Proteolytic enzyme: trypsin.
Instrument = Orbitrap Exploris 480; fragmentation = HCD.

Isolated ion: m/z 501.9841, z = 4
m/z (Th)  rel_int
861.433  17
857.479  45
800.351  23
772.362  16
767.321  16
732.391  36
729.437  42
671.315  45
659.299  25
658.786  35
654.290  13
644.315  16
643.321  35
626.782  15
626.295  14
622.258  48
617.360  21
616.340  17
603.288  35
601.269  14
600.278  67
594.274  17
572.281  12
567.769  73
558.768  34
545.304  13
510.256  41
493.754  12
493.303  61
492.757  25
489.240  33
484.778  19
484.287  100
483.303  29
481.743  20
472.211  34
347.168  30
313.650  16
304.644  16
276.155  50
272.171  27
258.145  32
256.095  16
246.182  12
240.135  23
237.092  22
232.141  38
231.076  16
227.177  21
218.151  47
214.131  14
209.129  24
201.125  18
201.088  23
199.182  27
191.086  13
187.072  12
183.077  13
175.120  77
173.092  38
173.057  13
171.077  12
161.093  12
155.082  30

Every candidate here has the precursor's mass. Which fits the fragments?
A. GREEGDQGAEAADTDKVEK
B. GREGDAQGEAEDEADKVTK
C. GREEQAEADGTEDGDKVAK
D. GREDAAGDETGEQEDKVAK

Candidate C. Per candidate, the matched b and y ions number 3 for A, 1 for B, 13 for C and 3 for D.

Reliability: 0.99
Fragment matches: 567.769 y11++, 600.278 b5, 218.151 y2, 671.315 b6, 510.256 y10++, 732.391 y7, 603.288 y12++, 643.321 a6, 558.768 y11-H2O++, 472.211 b4, 659.299 y13-NH3++, 800.351 b7, 617.360 y6, 481.743 y9++, 201.125 y2-NH3, 861.433 y8, 772.362 a7, 214.131 b2, 654.290 b6-NH3, 572.281 a5